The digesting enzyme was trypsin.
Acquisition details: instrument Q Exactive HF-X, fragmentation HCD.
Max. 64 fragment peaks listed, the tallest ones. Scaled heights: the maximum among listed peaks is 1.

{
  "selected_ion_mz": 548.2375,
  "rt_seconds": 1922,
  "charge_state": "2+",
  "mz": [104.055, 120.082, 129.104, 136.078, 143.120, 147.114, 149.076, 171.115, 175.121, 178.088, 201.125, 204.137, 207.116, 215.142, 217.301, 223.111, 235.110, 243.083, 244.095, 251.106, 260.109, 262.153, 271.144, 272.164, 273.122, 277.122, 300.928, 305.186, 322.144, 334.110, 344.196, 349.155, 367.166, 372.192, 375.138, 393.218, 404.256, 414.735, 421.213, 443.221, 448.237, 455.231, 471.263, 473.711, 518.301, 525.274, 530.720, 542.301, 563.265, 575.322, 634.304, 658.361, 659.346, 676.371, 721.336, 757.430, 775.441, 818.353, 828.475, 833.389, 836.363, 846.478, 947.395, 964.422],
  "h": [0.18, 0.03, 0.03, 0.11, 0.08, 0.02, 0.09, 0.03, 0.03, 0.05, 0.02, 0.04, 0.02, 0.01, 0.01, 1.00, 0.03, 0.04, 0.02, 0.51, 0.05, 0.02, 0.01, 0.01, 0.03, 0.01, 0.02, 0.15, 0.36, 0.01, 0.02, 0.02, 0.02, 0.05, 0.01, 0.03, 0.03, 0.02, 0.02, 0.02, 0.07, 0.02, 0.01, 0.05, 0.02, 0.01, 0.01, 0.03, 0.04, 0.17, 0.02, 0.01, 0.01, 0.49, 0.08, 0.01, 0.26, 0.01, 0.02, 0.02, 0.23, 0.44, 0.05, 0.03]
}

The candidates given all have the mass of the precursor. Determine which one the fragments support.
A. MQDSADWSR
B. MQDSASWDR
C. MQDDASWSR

Chosen: A (MQDSADWSR). Matching the b and y ions to the spectrum gives 10 for A, 8 for B and 8 for C.

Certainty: 0.99
Interpreted peaks: 175.121 [y1], 262.153 [y2], 448.237 [y3], 563.265 [y4], 634.304 [y5], 721.336 [y6], 836.363 [y7], 964.422 [y8], 260.109 [b2], 375.138 [b3], 818.353 [y7-H2O], 947.395 [y8-NH3], 473.711 [y8-H2O++], 243.083 [b2-NH3], 104.055 [Imm-M]
Probable co-eluting peptide: SYAVTGNVTGK/2 at m/z 548.79, with 147.114 [y1], 204.137 [y2], 251.106 [b2], 305.186 [y3], 322.144 [b3], 404.256 [y4], 421.213 [b4], 518.301 [y5], 575.322 [y6], 676.371 [y7], 775.441 [y8], 846.478 [y9]